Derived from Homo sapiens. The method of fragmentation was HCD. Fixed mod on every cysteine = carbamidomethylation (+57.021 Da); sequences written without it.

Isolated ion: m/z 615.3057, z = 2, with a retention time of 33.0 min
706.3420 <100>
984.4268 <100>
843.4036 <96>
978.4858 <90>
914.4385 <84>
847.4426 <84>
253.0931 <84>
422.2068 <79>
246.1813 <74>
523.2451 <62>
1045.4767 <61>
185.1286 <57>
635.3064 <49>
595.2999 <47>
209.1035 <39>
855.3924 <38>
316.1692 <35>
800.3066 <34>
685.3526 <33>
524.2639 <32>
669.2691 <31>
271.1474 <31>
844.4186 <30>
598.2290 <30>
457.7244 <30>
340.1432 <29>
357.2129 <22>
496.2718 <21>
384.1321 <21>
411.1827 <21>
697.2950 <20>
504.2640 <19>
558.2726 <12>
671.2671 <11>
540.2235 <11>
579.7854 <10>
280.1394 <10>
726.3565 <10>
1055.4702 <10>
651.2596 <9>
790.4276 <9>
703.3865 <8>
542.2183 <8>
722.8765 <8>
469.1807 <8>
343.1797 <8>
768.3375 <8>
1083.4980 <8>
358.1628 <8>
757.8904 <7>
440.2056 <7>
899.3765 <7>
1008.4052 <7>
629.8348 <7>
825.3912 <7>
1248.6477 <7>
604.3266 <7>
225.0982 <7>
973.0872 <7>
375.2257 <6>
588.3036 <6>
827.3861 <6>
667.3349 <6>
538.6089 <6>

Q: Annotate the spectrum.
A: 185.1286: b2, 209.1035: internal AH, 246.1813: y2, 280.1394: internal AHA, 316.1692: b3, 340.1432: internal MAH, 357.2129: y3-H2O, 358.1628: internal EEV, 375.2257: y3, 411.1827: internal MAHA, 422.2068: y7^2, 457.7244: y8^2, 496.2718: a5, 504.2640: y4, 523.2451: y9^2, 524.2639: b5, 579.7854: y10^2, 595.2999: b6, 635.3064: y5, 706.3420: y6, 825.3912: y7-H2O, 827.3861: a8, 843.4036: y7, 855.3924: b8, 914.4385: y8, 984.4268: b9, 1045.4767: y9, 1083.4980: b10

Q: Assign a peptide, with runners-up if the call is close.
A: ALMAHAMEEVK (prob. 0.99)

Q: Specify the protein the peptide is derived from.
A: KH domain-containing, RNA-binding, signal transduction-associated protein 1 (KHDRBS1, Q07666), residues 242 to 252.

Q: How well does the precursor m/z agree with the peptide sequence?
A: The theoretical value, m/z 615.3045, yields a relative error of +2.0 ppm.

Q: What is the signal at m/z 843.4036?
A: The signal at m/z 843.4036 corresponds to y7, namely the last 7 residues (HAMEEVK), charge 1+.